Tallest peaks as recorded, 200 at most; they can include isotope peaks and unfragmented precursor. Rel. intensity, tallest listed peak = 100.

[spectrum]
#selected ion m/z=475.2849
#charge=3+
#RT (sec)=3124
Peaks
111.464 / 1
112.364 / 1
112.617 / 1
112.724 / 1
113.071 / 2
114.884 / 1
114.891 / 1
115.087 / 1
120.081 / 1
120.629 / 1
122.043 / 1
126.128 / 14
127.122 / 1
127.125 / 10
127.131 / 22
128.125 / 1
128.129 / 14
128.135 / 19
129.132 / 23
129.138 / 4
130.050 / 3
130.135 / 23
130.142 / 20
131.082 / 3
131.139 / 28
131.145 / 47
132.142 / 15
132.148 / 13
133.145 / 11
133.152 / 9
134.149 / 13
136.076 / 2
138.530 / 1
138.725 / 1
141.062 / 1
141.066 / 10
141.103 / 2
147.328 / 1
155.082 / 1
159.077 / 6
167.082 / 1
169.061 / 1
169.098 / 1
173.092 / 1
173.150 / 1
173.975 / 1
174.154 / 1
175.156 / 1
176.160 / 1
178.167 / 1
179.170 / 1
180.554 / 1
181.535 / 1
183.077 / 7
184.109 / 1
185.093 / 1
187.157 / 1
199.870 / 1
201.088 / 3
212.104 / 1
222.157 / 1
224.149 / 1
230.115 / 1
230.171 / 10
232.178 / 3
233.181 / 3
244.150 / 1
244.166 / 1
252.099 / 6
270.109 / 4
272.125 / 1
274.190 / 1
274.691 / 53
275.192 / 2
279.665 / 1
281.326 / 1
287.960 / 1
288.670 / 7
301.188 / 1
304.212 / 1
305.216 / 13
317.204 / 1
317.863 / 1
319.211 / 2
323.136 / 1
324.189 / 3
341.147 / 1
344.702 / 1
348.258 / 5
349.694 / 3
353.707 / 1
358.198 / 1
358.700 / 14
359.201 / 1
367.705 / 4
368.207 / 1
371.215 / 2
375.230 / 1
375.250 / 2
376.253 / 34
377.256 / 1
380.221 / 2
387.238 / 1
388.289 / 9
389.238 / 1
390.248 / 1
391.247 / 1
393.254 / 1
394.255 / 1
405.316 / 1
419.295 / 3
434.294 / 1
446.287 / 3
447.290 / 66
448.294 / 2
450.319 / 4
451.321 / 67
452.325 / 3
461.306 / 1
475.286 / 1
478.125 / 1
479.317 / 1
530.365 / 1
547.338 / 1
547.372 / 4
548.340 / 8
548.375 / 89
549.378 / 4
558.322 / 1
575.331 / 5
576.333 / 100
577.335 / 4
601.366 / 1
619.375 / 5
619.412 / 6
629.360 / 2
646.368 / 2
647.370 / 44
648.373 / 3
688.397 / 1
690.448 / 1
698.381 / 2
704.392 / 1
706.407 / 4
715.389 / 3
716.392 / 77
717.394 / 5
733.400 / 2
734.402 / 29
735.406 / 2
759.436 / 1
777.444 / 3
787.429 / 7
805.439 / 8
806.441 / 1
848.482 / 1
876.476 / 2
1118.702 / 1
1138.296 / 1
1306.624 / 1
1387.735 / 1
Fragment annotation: 451.321 (y1) | 548.375 (y2) | 274.691 (y2(2+)) | 376.253 (b1) | 601.366 (b3) | 688.397 (b4) | 876.476 (b6) | 434.294 (y1-NH3) | 530.365 (y2-H2O) | 348.258 (a1) | 848.482 (a6) | 475.286 (prec(3+)) | 305.216 (intact tag) | 126.128 (tag reporter) | 127.122 (tag reporter) | 127.125 (tag reporter) | 127.131 (tag reporter) | 128.125 (tag reporter) | 128.129 (tag reporter) | 128.135 (tag reporter) | 129.132 (tag reporter) | 129.138 (tag reporter) | 130.135 (tag reporter) | 130.142 (tag reporter) | 131.139 (tag reporter) | 131.145 (tag reporter) | 132.142 (tag reporter) | 132.148 (tag reporter) | 133.145 (tag reporter) | 133.152 (tag reporter) | 134.149 (tag reporter) | 275.192 (y2(2+) M+1) | 377.256 (b1 M+1) | 452.325 (y1 M+1) | 549.378 (y2 M+1)
Possible peptides: {"[TMTpro]-AQPSTSPK[TMTpro]": "85%"}
Modifications: a TMTpro tag on the N-terminus and a TMTpro tag on K8
Elemental formula: C50[13C]14H108N12[15N]4O19
Calculated monoisotopic mass: 1422.8328 Da
Mass error: +0.1 ppm
Matched intensity: 50%
Bond coverage: 5 of 7
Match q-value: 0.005
Order not fixed by the main ion series: Q2-P3, T5-S6

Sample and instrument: The origin of the sample is Mus musculus. Experimental condition: strain: Ts65Dn x B6C3F1 offspring; material: cerebral cortex synaptic fraction; extract: Triton-insoluble synaptic fraction. Cleavage enzyme: trypsin. What were the spectra measured on? Orbitrap Fusion.